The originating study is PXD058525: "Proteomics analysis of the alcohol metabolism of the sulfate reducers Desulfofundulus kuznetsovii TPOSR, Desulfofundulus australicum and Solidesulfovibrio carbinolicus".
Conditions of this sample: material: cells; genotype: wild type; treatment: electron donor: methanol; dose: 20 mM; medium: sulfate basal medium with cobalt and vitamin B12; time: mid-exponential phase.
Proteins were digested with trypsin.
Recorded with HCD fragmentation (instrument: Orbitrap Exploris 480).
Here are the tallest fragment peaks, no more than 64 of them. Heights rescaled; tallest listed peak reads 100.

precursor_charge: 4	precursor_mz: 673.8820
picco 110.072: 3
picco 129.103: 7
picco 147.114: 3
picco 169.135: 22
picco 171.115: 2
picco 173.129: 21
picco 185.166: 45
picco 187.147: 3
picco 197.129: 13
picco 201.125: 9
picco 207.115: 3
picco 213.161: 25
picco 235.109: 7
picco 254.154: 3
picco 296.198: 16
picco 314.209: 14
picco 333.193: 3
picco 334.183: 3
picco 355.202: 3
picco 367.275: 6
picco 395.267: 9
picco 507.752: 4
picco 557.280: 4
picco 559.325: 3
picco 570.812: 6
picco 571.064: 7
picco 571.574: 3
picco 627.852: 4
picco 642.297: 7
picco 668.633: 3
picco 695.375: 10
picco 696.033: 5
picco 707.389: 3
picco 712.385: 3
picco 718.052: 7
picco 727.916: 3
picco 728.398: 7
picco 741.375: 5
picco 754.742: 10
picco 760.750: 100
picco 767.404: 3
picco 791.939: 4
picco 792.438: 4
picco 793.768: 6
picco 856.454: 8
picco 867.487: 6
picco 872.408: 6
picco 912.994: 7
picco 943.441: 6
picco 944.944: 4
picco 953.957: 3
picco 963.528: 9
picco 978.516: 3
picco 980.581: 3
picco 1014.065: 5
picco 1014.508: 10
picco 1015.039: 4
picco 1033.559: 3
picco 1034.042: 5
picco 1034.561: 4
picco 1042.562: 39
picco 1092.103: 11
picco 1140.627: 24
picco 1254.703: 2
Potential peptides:
- LVTVPVGTTLEEAKHHLHANRIEK	very high, 99%
Modifications: none | Formula: C119H198N36O35 | Precursor error: +6.3 ppm | Bonds covered: 15 of 23 | From protein: Inosine-5'-monophosphate dehydrogenase (guaB, A0A4P6HQZ5) | Position in protein: 157-180
Assignments: 760.750 y20^3, 185.166 a2, 1042.562 y18^2, 213.161 b2, 1140.627 y20^2, 169.135 int(VP-CO), 173.129 int(VT-CO), 296.198 b3-H2O, 314.209 b3, 197.129 int(VP), 1092.103 y19^2, 695.375 y18^3, 201.125 int(VT), 395.267 b4-H2O, 963.528 y16^2, 856.454 y14^2, 912.994 y15^2, 129.103 y1-H2O, 728.398 y19^3, 867.487 y7, 793.768 y21^3, 1014.065 y17^2, 1034.042 y18-NH3^2, 792.438 y13^2 iso1, 627.852 y10^2, 791.939 y13^2, 559.325 y9^2, 980.581 y8, 1033.559 y18-H2O^2, 355.202 int(PVGT), 147.114 y1, 254.154 int(PVG), 110.072 imm H, 1254.703 y10